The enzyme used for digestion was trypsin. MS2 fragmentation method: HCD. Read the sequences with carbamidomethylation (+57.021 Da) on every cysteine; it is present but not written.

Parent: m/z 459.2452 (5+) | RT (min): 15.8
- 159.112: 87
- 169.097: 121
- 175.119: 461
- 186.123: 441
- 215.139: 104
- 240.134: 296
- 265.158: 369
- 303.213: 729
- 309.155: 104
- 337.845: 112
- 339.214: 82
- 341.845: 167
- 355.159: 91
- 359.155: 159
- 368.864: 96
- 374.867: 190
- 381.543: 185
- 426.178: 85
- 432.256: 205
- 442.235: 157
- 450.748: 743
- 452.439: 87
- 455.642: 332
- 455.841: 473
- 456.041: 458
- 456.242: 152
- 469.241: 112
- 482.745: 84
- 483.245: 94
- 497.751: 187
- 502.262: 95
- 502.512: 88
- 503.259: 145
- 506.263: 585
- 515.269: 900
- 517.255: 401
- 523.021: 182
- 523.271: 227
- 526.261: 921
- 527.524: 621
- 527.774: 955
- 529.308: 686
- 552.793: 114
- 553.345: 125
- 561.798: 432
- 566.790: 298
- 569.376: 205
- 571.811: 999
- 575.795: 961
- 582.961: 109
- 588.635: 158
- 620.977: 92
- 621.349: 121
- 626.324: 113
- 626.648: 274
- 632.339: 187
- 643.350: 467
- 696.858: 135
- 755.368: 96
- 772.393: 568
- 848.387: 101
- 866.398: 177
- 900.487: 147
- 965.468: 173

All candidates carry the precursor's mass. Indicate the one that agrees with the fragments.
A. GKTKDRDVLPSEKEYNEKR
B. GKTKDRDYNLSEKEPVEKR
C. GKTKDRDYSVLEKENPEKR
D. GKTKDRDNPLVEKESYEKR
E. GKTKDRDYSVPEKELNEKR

(C)

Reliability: high, 99%
Explained peaks: b2-NH3 (169.097), y1 (175.119), b2 (186.123), y4^2 (265.158), y2 (303.213), y9^3 (381.543), y3 (432.256), y7-NH3^2 (442.235), y7^2 (450.748), prec-H2O^5 (455.642), prec-NH3^5 (455.841), prec-NH3^5 iso1 (456.041), prec-NH3^5 iso2 (456.242), internal KENP (469.241), b8^2 (482.745), b8^2 iso1 (483.245), y8-H2O^2 (506.263), y8^2 (515.269), b9-H2O^2 (517.255), b9^2 (526.261), y4 (529.308), b10-H2O^2 (566.790), y9^2 (571.811), b10^2 (575.795), b15^3 (588.635), y10^2 (621.349), y5-NH3 (626.324), y15^3 (626.648), b11^2 (632.339), y5 (643.350), b12^2 (696.858), y6-NH3 (755.368), y6 (772.393), y7 (900.487)